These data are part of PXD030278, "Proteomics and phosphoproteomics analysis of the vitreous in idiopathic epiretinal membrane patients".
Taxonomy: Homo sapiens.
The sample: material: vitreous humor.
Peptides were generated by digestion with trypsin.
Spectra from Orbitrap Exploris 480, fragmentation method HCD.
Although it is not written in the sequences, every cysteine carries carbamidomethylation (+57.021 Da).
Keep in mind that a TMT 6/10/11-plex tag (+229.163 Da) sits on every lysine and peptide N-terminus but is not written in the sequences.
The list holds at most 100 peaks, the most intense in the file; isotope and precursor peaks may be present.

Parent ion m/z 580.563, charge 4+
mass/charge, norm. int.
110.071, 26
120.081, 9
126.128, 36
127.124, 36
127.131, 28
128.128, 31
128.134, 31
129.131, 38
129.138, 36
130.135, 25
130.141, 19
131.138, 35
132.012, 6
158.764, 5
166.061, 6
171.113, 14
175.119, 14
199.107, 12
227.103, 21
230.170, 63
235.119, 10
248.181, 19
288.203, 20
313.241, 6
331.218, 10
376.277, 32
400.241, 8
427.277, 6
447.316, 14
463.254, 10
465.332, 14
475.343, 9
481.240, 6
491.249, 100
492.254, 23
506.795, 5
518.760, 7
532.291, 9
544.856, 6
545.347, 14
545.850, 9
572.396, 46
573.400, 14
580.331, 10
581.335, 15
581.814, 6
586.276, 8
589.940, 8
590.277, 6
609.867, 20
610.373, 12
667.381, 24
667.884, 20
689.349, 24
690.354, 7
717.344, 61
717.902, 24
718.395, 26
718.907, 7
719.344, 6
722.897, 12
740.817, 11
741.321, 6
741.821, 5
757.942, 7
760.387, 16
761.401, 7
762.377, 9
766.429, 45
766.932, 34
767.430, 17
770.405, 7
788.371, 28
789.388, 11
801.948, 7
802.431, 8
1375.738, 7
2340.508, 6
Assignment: TCPEAPTDECKPVK [firm]
Mods: only the fixed ones
Formula: C91[13C]12H170N21[15N]3O31S2
Matched intensity: 74%
Species: Homo sapiens
Observed mass: 2318.223 Da
Termini: one end was not made by the enzyme
Order not fixed by the main ion series: P3-E4
Peak identities: 126.128 tag reporter, 127.124 tag reporter, 127.131 tag reporter, 128.128 tag reporter, 128.134 tag reporter, 129.131 tag reporter, 129.138 tag reporter, 130.135 tag reporter, 130.141 tag reporter, 131.138 tag reporter, 171.113 int. PT-CO, 199.107 int. PT, 227.103 int. PE, 230.170 tag ion, 331.218 b1, 376.277 y1, 463.254 a2, 465.332 y4 2+, 475.343 y2, 491.249 b2, 492.254 b2 M+1, 545.347 y5 2+, 545.850 y5 2+ M+1, 572.396 y3, 573.400 y3 M+1, 609.867 y6 2+, 610.373 y6 2+ M+1, 667.381 y7 2+, 667.884 y7 2+ M+1, 689.349 a4, 690.354 a4 M+1, 717.344 b4, 717.902 y8 2+, 760.387 a5, 766.429 y9 2+, 766.932 y9 2+ M+1, 767.430 y9 2+ M+2, 788.371 b5, 801.948 y10 2+